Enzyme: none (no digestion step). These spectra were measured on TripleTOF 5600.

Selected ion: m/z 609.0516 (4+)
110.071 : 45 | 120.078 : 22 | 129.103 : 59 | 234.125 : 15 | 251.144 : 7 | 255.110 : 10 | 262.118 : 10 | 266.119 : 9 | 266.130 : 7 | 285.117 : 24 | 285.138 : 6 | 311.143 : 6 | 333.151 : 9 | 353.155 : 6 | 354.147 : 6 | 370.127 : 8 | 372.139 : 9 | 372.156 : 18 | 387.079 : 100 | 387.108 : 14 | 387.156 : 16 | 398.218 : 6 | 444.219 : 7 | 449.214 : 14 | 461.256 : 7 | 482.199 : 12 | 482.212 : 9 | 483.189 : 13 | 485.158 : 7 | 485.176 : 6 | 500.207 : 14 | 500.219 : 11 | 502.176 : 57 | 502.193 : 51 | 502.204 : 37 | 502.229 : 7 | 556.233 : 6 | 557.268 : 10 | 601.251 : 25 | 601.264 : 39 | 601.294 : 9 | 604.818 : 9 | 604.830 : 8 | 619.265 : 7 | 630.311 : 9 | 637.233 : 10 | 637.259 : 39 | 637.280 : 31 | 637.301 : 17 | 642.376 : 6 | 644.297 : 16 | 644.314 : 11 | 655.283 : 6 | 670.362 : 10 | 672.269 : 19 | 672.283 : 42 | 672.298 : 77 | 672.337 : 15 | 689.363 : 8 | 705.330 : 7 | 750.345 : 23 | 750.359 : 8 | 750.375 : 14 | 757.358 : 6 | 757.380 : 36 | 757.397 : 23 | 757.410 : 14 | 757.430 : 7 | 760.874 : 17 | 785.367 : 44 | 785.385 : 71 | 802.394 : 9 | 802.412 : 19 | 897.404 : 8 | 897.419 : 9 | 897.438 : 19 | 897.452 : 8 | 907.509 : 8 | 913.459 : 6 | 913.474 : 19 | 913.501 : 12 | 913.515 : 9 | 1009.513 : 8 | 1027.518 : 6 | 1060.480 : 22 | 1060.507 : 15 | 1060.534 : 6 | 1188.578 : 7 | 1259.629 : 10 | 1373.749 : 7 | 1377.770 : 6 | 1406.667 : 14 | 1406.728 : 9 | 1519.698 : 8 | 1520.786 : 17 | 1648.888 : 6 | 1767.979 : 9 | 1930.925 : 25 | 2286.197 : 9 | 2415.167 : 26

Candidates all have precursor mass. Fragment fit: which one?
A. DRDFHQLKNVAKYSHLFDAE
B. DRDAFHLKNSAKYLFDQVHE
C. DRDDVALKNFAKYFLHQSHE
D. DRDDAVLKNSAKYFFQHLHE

Choice C, DRDDVALKNFAKYFLHQSHE.

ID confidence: confident, 99%
What each peak is: imm H at 110.071, imm F at 120.078, NF-CO internal at 234.125, b2-NH3 at 255.110, NF internal at 262.118, HQ internal at 266.130, y2 at 285.117, YF internal at 311.143, NFA internal at 333.151, HQS internal at 353.155, y3-H2O at 354.147, b3-NH3 at 370.127, y3 at 372.156, b3 at 387.156, FLH internal at 398.218, y7²⁺ at 449.214, KNFA internal at 461.256, y4-H2O at 482.199, y4-NH3 at 483.189, b4-NH3 at 485.158, y4 at 500.207, b4 at 502.193, b5 at 601.264, precursor-NH3⁴⁺ at 604.818, y5-H2O at 619.265, y10²⁺ at 630.311, y5 at 637.259, a6 at 644.297, b6-NH3 at 655.283, b6 at 672.298, y6 at 750.359, a7 at 757.380, y12²⁺ at 760.874, b7 at 785.385, y7 at 897.419, b8 at 913.474, b9-H2O at 1009.513, b9 at 1027.518, y8 at 1060.480, y9 at 1188.578, y10 at 1259.629, b12 at 1373.749, y11 at 1406.667, b13-NH3 at 1519.698, y12 at 1520.786, y13 at 1648.888, b19 at 2286.197